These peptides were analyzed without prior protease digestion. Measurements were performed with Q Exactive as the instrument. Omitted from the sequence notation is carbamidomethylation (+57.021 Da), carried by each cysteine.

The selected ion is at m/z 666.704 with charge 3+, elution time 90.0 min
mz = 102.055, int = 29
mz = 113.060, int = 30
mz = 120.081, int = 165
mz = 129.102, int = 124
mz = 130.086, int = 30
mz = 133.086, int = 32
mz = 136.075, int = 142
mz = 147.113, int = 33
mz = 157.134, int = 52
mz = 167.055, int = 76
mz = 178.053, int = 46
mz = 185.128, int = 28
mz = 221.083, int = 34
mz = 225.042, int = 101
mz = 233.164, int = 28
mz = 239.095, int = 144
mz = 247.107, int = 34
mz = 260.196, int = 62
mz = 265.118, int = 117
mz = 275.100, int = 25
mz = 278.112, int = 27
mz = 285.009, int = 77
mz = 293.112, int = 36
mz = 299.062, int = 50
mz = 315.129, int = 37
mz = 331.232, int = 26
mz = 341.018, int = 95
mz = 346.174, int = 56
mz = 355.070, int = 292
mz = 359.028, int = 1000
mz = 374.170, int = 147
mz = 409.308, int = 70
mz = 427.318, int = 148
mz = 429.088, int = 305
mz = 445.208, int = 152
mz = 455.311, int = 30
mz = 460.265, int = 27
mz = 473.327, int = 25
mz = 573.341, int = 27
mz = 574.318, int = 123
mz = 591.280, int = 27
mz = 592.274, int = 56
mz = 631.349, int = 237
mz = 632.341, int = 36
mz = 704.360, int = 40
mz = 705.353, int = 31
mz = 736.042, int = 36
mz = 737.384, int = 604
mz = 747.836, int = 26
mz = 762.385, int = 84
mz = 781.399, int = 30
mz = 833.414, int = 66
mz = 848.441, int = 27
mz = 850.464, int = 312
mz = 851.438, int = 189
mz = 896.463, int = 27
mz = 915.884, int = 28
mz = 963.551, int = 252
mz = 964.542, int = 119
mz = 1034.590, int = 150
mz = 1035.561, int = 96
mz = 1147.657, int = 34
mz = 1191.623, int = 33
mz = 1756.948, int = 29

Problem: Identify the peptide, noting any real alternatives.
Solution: EYVAFLGALALIYNEALK
Probability: 99%

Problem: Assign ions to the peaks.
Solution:
102.06  a1
120.08  immonium F
129.10  y1-H2O
130.09  y1-NH3
136.08  immonium Y
147.11  y1
157.13  internal AL-CO
185.13  internal AL
260.20  y2
265.12  a2
275.10  b2-H2O
278.11  internal YN
293.11  b2
315.13  internal NEA
331.23  y3
374.17  b3-H2O
445.21  b4-H2O
574.32  y5
592.27  b5-H2O
705.35  b6-H2O
737.38  y6
762.39  b7-H2O
833.41  b8-H2O
850.46  y7
851.44  b8
963.55  y8
1034.59  y9
1035.56  b10
1147.66  y10

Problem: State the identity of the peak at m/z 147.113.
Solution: m/z 147.113 is y1: the last residue (K), charge 1+.

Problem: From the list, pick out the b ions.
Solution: b2, b8 and b10.